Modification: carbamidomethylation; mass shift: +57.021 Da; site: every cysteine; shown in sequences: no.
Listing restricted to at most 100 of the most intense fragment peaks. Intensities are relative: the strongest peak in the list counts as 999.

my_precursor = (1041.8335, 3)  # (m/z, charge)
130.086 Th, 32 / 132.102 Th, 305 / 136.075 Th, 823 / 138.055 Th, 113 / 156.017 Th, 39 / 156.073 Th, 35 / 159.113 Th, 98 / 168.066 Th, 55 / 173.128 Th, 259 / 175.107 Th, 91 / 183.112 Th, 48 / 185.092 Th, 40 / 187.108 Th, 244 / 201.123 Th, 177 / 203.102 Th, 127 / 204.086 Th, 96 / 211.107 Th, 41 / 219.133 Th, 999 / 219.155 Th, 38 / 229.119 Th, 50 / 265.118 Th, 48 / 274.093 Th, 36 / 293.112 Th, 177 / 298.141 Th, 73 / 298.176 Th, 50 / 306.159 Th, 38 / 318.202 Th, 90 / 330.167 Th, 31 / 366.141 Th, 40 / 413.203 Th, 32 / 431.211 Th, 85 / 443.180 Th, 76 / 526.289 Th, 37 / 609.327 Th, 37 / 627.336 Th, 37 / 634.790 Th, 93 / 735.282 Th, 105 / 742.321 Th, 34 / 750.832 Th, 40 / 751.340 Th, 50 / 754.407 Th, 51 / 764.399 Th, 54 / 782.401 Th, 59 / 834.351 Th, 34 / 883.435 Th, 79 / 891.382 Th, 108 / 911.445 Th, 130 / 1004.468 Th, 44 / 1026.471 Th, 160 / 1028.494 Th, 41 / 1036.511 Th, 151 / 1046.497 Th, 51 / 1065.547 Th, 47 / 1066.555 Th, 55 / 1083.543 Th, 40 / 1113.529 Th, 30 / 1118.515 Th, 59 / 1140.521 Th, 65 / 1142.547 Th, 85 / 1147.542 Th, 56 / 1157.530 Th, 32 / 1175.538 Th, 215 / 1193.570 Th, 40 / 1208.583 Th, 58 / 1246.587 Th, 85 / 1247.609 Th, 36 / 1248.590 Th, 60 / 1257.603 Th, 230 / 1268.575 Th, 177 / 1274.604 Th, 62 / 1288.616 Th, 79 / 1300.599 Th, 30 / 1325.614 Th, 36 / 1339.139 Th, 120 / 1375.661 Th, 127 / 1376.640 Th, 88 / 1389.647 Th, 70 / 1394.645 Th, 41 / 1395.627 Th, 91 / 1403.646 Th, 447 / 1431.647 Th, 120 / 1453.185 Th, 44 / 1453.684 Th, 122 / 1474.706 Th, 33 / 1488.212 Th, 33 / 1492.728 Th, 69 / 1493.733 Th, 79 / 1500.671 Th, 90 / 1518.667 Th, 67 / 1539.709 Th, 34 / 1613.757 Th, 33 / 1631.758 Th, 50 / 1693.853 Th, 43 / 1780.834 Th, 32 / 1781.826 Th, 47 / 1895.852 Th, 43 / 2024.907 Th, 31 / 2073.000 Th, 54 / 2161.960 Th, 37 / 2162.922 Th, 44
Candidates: {"TTIDLTHEDNQYSIGNLRPDTEYEVSL": "very strong"}
Modified residues: none
Formula: C134H207N35O51
Monoisotopic mass: 3122.4680 Da
Precursor mass error: +3.4 ppm
Intensity explained: 69%
Backbone bonds with an ion: 18 of 26
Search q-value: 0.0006
From protein: Tenascin (Tnc, Q80YX1)
Protein positions: 847-873
Protein's organism: Mus musculus
Measured neutral mass: 3122.479 Da
Assignments: 132.10 y(1) | 136.08 imm(Y) | 159.11 int VS-CO | 175.11 a(2) | 185.09 b(2)-H2O | 187.11 int VS | 201.12 y(2)-H2O | 203.10 b(2) | 219.13 y(2) | 229.12 int ID | 265.12 int EY-CO | 293.11 int EY | 298.18 b(3)-H2O | 318.20 y(3) | 330.17 int TID | 413.20 b(4)-H2O | 431.21 b(4) | 443.18 int PDTE | 526.29 b(5)-H2O | 627.34 b(6)-H2O | 634.79 b(11)++ | 735.28 int PDTEYE | 750.83 b(13)-H2O++ | 751.34 b(13)-H2O++ 13C | 754.41 a(7) | 764.40 b(7)-H2O | 782.40 b(7) | 911.45 b(8) | 1026.47 b(9) | 1036.51 b(18)++ | 1140.52 b(10) | 1142.55 b(20)++ | 1208.58 y(10) | 1248.59 b(22)-H2O++ | 1257.60 b(22)++ | 1268.58 b(11) | 1339.14 b(23)++ | 1394.65 b(24)-H2O++ | 1395.63 y(24)-H2O++ | 1403.65 b(24)++ | 1431.65 b(12) | 1453.19 b(25)++ | 1453.68 b(25)++ 13C | 1474.71 y(13)-H2O | 1492.73 y(13) | 1493.73 y(13) 13C | 1500.67 b(13)-H2O | 1518.67 b(13) | 1613.76 b(14)-H2O | 1631.76 b(14)

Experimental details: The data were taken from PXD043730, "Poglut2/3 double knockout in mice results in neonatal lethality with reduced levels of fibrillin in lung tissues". Sample from Mus musculus. The proteins underwent trypsin digestion. The instrument in this experiment was Q Exactive; ions were fragmented by HCD.